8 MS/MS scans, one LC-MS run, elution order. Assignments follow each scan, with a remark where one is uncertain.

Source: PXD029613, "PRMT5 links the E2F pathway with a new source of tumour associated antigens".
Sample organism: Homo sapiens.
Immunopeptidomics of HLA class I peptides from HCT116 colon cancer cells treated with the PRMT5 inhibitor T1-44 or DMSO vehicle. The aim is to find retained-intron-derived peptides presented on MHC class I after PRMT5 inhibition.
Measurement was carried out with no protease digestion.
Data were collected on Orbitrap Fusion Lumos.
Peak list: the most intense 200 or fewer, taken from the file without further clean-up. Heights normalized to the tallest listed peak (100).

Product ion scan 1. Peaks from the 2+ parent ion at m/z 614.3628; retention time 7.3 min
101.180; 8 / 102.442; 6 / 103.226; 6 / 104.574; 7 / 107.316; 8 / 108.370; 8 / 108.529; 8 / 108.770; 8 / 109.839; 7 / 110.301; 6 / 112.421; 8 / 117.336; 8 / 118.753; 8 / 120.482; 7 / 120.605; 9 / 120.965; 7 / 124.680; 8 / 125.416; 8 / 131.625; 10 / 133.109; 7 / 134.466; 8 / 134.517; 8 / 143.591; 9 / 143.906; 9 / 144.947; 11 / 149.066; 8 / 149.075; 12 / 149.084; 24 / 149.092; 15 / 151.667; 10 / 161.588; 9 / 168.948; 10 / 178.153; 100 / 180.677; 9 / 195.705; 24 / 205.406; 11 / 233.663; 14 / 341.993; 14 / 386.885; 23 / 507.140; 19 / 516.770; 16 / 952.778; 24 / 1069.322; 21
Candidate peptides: no confident match

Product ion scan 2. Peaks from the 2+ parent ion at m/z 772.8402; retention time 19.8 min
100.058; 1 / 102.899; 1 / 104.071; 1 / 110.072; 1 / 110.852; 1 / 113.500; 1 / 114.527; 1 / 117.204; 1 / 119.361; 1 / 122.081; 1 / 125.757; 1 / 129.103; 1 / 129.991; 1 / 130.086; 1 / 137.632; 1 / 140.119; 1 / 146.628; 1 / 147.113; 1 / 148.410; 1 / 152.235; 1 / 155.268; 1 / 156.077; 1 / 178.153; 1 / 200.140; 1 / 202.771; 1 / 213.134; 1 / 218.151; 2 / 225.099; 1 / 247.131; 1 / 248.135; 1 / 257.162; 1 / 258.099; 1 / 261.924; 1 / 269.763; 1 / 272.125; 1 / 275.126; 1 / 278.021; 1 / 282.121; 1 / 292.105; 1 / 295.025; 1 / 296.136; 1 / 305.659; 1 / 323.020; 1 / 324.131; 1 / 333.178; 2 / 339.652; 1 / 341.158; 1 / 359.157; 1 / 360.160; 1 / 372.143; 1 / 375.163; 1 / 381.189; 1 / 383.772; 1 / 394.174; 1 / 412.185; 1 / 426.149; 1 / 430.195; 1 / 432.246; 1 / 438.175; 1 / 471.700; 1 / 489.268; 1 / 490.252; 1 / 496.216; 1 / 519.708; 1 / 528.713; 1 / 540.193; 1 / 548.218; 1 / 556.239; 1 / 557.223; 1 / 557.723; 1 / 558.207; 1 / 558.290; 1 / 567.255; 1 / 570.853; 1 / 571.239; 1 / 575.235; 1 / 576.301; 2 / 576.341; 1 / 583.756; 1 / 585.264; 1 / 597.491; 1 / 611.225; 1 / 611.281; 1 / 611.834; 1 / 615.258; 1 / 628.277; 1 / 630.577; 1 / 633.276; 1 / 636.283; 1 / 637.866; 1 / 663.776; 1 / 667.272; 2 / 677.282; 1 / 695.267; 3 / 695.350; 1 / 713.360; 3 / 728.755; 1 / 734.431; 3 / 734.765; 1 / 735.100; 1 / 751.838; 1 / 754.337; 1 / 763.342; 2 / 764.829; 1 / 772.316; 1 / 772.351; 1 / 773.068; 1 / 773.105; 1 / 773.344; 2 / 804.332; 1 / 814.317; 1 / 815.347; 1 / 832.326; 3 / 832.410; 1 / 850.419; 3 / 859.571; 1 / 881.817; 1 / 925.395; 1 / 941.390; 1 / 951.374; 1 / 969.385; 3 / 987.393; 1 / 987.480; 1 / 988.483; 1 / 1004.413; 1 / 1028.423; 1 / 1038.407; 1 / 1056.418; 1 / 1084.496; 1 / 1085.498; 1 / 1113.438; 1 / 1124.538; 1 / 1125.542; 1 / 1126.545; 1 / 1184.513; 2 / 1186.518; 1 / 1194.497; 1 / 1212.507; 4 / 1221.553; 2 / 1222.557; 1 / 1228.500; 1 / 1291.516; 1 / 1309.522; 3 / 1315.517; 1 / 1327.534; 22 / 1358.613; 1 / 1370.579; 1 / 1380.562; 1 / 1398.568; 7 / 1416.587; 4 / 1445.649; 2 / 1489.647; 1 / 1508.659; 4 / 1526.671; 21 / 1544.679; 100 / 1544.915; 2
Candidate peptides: no peptide assigned

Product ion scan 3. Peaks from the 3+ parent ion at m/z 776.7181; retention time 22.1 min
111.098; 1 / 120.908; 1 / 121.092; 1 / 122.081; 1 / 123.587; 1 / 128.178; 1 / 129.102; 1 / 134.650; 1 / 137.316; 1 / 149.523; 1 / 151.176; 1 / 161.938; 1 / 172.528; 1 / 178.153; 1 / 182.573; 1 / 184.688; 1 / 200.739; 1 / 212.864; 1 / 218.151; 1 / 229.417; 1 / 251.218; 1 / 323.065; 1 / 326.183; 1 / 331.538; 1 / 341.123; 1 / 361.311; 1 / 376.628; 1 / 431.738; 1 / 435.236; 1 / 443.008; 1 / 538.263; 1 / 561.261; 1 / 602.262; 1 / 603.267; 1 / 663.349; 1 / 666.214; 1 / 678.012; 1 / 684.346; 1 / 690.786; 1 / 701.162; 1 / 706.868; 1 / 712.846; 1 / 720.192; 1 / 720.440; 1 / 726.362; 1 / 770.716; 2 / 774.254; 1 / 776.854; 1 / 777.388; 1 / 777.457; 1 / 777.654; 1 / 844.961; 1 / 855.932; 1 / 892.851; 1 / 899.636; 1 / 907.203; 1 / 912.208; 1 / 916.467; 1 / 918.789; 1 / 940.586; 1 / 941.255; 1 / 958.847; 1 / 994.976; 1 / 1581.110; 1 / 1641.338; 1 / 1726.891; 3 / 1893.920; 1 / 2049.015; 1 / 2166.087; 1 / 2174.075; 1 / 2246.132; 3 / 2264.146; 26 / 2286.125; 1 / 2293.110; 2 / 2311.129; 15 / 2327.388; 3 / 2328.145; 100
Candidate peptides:
  GPGKM[Oxidation]DKGEHRQERRDRPY (0.60)
Annotated peaks: y3 = 435.236; y6^2+ = 431.738; y10^2+ = 706.868; y13 = 1726.891; y15^2+ = 994.976; y17 = 2174.075; b6 = 602.262; b16 = 1893.920; b6-CH4SO = 538.263; precursor-H2O^3+ = 770.716; precursor = 2328.145; b6 M+1 = 603.267

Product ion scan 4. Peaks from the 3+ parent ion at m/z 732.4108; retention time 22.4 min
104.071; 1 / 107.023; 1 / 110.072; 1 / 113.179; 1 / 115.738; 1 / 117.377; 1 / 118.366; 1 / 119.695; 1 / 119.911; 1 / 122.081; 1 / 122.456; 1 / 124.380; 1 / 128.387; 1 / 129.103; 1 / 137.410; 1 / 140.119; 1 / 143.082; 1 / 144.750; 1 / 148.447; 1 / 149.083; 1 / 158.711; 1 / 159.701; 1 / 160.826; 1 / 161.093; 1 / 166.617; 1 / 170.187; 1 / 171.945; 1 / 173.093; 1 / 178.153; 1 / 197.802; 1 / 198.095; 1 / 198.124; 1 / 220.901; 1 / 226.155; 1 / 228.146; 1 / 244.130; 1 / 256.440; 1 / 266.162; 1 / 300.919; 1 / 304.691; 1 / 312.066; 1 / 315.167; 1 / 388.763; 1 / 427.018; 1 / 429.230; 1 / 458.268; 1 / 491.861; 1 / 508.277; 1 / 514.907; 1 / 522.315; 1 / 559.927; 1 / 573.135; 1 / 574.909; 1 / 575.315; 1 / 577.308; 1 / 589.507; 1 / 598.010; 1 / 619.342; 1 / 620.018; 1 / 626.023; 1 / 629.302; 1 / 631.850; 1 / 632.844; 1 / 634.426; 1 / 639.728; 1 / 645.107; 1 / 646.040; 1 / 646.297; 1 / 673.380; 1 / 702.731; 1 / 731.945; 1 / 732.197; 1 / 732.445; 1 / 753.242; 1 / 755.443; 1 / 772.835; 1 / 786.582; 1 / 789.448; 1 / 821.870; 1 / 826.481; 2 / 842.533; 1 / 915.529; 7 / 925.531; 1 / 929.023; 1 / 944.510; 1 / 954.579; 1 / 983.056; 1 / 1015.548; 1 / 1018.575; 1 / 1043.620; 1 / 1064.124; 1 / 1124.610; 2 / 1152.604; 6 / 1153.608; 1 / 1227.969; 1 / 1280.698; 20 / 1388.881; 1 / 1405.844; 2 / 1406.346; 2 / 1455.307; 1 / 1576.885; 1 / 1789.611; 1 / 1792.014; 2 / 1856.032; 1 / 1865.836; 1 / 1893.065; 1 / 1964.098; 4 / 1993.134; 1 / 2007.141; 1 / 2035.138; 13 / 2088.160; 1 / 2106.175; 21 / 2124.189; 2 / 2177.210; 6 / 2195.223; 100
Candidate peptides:
  AQGQRKFQAHKPAKSKTAAAA (0.90)
Modifications: none
Molecular formula: C95H159N33O27
Taxon: Homo sapiens
Annotated peaks: y2 = 161.093; y7 = 619.342; y10 = 915.529; y10^2+ = 458.268; y11 = 1043.620; y11^2+ = 522.315; y20 = 2124.189; b8 = 944.510; b9 = 1015.548; b9^2+ = 508.277; b10 = 1152.604; b11 = 1280.698; b14 = 1576.885; b16 = 1792.014; b17 = 1893.065; b18 = 1964.098; b19 = 2035.138; b20 = 2106.175; y2-H2O = 143.082; b11-H2O^2+ = 631.850; b20-H2O = 2088.160; a10 = 1124.610; a19 = 2007.141; precursor = 2195.223; internal TA = 173.093; internal KP = 226.155; internal TAA = 244.130; internal HK = 266.162; internal TAAA = 315.167; imm H = 110.072; b10 M+1 = 1153.608

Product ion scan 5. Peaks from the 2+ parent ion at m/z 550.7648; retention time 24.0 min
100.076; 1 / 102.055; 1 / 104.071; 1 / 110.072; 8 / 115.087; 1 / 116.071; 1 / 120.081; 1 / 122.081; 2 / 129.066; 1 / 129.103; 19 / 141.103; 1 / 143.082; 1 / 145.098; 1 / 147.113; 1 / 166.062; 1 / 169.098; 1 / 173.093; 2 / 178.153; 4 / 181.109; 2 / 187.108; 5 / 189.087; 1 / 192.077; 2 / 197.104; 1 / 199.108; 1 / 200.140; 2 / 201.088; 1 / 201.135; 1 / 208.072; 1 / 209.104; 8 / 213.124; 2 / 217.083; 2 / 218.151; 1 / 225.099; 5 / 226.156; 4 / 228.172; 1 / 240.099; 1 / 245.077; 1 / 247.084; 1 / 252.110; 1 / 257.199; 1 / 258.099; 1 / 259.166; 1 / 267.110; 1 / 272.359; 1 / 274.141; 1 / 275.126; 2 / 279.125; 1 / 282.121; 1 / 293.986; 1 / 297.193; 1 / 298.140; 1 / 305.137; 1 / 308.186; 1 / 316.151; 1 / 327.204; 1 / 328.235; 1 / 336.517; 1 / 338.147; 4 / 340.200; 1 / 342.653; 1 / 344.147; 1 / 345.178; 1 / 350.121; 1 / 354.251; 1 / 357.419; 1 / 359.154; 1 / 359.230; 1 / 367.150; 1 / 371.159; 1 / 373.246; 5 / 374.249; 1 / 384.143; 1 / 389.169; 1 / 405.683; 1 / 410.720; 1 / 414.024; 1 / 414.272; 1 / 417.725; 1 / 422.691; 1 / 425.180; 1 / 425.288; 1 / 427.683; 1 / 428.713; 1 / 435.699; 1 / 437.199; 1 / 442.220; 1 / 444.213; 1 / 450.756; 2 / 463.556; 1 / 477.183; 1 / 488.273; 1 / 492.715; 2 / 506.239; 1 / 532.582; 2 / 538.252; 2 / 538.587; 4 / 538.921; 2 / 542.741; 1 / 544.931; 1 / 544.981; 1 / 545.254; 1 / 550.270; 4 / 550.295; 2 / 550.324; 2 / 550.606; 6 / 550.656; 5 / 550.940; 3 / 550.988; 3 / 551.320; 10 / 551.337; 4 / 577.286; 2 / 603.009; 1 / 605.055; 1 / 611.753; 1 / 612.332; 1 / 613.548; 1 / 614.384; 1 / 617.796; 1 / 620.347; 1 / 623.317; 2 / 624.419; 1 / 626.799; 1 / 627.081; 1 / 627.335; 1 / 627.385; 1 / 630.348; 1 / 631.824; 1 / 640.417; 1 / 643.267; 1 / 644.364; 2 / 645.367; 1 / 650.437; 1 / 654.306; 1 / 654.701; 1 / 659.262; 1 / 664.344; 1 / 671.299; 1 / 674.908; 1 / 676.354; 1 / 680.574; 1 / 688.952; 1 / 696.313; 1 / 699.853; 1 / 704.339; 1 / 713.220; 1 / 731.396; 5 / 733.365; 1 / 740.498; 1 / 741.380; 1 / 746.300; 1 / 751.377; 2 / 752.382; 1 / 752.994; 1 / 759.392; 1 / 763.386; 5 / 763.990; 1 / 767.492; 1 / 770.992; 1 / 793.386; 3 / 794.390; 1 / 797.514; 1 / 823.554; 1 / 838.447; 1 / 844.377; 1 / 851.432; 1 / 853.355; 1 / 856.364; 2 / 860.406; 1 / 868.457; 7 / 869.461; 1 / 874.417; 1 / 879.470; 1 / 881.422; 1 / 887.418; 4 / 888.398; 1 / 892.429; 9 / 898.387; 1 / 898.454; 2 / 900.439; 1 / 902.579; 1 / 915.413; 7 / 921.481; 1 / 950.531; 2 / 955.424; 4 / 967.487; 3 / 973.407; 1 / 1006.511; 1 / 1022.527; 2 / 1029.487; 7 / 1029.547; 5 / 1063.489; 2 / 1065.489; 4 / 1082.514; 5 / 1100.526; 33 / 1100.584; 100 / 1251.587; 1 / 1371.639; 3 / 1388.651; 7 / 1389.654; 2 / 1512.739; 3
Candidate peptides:
  AHESVVKSED (0.90)
Modifications: none
Molecular formula: C45H73N13O19
Taxon: Homo sapiens
Annotated peaks: y3 = 350.121; y5 = 577.286; y6 = 676.354; y7 = 763.386; y8 = 892.429; y9 = 1029.487; b2 = 209.104; b3 = 338.147; b4 = 425.180; b6 = 623.317; b8 = 838.447; b9 = 967.487; y2-H2O = 245.077; y8-H2O = 874.417; b5-H2O = 506.239; b8-H2O^2+ = 410.720; a2 = 181.109; precursor = 1100.526; imm E = 102.055; imm H = 110.072

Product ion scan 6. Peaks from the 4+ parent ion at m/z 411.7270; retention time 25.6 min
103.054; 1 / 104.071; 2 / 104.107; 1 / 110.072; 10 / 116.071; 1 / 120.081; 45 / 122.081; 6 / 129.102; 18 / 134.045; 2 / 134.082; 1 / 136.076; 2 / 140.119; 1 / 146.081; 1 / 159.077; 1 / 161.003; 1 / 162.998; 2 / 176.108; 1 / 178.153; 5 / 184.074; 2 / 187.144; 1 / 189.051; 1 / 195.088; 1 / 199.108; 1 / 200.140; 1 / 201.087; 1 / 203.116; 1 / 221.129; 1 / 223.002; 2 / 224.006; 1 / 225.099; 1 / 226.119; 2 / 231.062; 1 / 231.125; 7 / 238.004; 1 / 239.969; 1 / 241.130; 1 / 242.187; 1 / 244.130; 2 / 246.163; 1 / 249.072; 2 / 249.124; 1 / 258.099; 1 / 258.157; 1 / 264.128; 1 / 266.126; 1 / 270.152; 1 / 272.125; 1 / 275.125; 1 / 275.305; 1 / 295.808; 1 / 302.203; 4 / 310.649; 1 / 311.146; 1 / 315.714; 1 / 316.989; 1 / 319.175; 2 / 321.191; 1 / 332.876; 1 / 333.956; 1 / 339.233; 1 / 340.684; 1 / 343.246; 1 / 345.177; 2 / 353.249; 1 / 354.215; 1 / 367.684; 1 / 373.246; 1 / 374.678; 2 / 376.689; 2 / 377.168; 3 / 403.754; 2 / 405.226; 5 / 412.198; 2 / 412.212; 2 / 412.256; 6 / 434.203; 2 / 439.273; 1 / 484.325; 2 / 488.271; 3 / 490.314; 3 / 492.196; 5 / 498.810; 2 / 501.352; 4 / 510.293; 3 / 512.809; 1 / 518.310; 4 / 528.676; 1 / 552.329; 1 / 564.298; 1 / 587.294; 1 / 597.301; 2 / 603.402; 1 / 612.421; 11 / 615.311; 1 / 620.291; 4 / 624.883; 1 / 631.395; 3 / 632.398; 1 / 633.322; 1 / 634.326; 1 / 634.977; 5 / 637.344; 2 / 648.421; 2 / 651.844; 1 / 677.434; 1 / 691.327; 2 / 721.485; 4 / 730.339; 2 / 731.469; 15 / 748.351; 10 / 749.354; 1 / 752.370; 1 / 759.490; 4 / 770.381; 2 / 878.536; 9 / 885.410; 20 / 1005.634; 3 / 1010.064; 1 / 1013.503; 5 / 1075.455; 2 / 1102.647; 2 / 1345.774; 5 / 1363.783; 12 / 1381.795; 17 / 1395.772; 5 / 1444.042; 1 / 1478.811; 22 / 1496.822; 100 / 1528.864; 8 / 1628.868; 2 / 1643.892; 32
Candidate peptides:
  FTRILKHGAKDKDD (0.99)
Modifications: none
Molecular formula: C72H118N22O22
Annotated peaks: y1 = 134.045; y2 = 249.072; y3 = 377.168; y4 = 492.196; y5 = 620.291; y5^2+ = 310.649; y6 = 691.327; y7 = 748.351; y7^2+ = 374.678; y8 = 885.410; y8^3+ = 295.808; y9 = 1013.503; y12 = 1395.772; y13 = 1496.822; b2 = 249.124; b3 = 405.226; b3^2+ = 203.116; b4 = 518.310; b5 = 631.395; b6 = 759.490; b9^2+ = 512.809; y2-H2O = 231.062; y7-H2O = 730.339; y8-H2O^2+ = 434.203; y13-H2O = 1478.811; b7-H2O = 878.536; a2 = 221.129; a4 = 490.314; a5 = 603.402; precursor = 1643.892; internal HG = 195.088; internal AK = 200.140; internal LK = 242.187; internal KD = 244.130; internal TR = 258.157; internal HGA = 266.126; internal TRIL = 484.325; imm H = 110.072; imm F = 120.081; b5 M+1 = 632.398; y7 M+1 = 749.354

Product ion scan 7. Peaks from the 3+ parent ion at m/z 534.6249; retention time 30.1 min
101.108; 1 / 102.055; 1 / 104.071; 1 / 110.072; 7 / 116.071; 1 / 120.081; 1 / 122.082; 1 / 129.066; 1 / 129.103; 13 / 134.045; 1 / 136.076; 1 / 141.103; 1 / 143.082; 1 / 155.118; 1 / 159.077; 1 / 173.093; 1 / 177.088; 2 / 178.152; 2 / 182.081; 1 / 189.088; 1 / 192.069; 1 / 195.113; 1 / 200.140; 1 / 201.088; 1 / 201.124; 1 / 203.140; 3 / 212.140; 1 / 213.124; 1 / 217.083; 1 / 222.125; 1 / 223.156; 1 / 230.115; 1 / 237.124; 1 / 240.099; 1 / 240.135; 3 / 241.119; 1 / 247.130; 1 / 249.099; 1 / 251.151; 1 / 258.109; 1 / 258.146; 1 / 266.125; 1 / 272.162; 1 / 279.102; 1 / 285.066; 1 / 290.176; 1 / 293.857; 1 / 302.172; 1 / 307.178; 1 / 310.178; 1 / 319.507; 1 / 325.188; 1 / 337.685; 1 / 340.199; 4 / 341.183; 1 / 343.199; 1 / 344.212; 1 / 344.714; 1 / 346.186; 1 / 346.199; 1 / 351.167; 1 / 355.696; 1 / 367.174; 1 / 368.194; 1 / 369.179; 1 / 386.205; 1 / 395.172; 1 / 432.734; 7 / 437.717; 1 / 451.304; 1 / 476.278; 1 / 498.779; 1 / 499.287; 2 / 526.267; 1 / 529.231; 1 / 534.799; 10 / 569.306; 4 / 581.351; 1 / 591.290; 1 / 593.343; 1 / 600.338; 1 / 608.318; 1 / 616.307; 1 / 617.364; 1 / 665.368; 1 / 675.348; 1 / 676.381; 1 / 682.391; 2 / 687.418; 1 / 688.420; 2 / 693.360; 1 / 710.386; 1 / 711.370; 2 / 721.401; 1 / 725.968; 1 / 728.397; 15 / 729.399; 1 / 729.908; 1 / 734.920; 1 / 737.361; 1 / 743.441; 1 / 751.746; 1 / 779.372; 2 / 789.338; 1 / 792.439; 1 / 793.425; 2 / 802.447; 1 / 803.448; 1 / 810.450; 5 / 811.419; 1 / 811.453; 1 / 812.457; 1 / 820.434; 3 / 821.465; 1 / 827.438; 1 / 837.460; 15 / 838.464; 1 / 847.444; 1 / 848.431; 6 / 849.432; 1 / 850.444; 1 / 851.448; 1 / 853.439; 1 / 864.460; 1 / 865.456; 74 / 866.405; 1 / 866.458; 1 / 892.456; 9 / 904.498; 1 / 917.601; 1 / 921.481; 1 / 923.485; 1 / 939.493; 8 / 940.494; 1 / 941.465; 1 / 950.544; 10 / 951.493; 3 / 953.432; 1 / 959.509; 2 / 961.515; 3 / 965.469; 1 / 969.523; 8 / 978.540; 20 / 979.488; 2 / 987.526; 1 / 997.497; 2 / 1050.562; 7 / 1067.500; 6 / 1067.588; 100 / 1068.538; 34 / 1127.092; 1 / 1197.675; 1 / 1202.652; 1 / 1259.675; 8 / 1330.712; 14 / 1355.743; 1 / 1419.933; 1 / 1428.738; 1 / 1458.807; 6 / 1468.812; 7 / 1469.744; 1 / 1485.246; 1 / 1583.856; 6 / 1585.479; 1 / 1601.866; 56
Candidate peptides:
  [Acetyl]-TKAGSKGGNLRDKLD (0.90)
Modifications: acetylation on the N-terminus
Molecular formula: C66H116N22O24
Taxon: Homo sapiens
Annotated peaks: y1 = 134.045; y2 = 247.130; y9 = 987.526; y11 = 1202.652; y12 = 1259.675; y13 = 1330.712; y14 = 1458.807; y14^2+ = 729.908; b2 = 272.162; b3 = 343.199; b13 = 1355.743; b14^2+ = 734.920; y9-H2O = 969.523; b3-H2O = 325.188; b10-NH3 = 939.493; a1 = 116.071; precursor = 1601.866; imm K = 101.108; b10-NH3 M+1 = 940.494

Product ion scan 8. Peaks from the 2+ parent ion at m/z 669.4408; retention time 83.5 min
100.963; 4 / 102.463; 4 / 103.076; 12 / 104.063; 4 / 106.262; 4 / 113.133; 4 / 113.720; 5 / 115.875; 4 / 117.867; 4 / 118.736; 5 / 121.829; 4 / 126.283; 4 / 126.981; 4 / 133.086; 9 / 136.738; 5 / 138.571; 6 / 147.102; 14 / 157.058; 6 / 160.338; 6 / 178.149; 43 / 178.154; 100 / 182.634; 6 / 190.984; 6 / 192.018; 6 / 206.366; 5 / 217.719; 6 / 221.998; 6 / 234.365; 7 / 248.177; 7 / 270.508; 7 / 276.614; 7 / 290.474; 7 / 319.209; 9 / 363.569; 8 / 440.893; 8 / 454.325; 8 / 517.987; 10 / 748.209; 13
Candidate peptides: unidentified